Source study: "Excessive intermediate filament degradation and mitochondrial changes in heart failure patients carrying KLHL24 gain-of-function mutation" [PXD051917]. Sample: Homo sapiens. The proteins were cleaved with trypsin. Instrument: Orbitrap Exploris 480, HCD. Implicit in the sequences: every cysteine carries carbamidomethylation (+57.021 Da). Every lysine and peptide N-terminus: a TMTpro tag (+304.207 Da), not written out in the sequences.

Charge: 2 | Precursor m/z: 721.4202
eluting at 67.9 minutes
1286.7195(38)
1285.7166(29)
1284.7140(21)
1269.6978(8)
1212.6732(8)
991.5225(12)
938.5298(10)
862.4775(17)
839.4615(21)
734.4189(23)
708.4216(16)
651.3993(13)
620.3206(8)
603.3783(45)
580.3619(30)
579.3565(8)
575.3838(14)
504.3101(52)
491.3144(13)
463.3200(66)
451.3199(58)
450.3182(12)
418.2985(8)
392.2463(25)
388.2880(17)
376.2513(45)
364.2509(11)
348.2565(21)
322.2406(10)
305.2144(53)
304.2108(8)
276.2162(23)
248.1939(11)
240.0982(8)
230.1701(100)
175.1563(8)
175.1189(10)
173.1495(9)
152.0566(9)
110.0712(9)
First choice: AQVMQEK, firm, 99%
Chemical formula: C50[13C]14H110N12[15N]4O18S; Matched intensity: 46%; Cleavages seen: 6 of 6; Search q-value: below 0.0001; Protein: Coiled-coil domain-containing protein 127 (CCDC127, Q96BQ5); Residues whose order the peaks leave open: none
Assignments: 451.3199 [y1] | 305.2144 [whole tag] | 504.3101 [b2] | 603.3783 [b3] | 376.2513 [b1] | 580.3619 [y2] | 734.4189 [b4] | 839.4615 [y4] | 348.2565 [a1] | 862.4775 [b5] | 708.4216 [y3] | 575.3838 [a3] | 991.5225 [b6] | 938.5298 [y5]